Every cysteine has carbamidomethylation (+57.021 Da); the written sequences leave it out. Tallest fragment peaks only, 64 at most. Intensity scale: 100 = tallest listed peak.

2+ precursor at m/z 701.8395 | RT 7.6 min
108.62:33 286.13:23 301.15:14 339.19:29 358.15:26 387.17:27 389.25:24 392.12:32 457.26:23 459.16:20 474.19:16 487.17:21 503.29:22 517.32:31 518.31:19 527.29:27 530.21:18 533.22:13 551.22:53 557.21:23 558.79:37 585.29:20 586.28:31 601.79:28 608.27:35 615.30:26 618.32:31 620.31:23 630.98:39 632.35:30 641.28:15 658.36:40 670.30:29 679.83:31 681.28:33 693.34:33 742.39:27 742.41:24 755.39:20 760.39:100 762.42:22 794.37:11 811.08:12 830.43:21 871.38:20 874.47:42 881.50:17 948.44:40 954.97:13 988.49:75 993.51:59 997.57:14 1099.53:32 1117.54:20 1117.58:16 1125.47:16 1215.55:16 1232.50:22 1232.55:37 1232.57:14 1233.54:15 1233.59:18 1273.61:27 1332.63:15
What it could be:
1. AVDEDLENQTLR (near certain)
Modified residues: none
Theoretical neutral mass: 1401.6736 Da
Precursor error: -6.5 ppm
Backbone bonds with an ion: 7 of 11
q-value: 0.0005
From protein: Kinesin-associated protein 3 (Kifap3, P70188)
Location: 247-258
Protein's organism: Mus musculus
Neutral mass: 1401.664 Da
Labelled peaks:
mz,ion
389.25,y3
517.32,y4
760.39,y6
988.49,y8
1117.54,y9
1232.57,y10
530.21,b5
742.39,y6-H2O
1099.53,y9-H2O
1215.55,y10-NH3
693.34,precursor-NH3^2+

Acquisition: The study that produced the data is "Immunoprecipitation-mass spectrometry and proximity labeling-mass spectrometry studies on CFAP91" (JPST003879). The sample originates from Mus musculus. Sample conditions: method: nanoLC-MS/MS, timsTOF Pro. Proteolysis: trypsin.